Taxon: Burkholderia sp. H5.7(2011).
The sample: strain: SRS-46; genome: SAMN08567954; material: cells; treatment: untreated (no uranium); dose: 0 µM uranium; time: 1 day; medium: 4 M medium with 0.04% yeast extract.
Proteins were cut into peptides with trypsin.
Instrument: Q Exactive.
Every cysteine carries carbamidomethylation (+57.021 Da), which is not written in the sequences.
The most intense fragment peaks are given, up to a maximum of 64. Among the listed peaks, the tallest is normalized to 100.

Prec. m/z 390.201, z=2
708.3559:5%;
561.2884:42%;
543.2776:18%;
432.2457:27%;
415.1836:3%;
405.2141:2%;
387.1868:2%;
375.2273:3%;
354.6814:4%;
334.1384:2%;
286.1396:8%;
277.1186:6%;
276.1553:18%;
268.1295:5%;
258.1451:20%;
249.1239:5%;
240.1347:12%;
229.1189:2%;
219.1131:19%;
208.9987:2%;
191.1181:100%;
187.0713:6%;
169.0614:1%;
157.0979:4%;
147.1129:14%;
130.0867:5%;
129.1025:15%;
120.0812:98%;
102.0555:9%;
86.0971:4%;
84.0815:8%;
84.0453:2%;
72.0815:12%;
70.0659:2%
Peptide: AFEGVEK - secure
Modified residues: none | Chemical formula: C35H54N8O12 | Calculated mass: 778.3861 Da | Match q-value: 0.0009 | Measured neutral mass: 778.387 Da | Residues the ladder does not order: none
Peak assignments:
147.1129: y1+
276.1553: y2+
375.2273: y3+
432.2457: y4+
561.2884: y5+
708.3559: y6+
354.6814: y6++
219.1131: b2+
129.1025: y1-H2O+
130.0867: y1-NH3+
258.1451: y2-H2O+
543.2776: y5-H2O+
191.1181: a2+
157.0979: internal-GV
169.0614: internal-EG-H2O
187.0713: internal-EG
229.1189: internal-VE
249.1239: internal-FE-CO
268.1295: internal-EGV-H2O
277.1186: internal-FE
286.1396: internal-EGV
334.1384: internal-FEG
415.1836: internal-EGVE
72.0815: imm V
84.0453: imm E-H2O
84.0815: imm K-NH3
102.0555: imm E
120.0812: imm F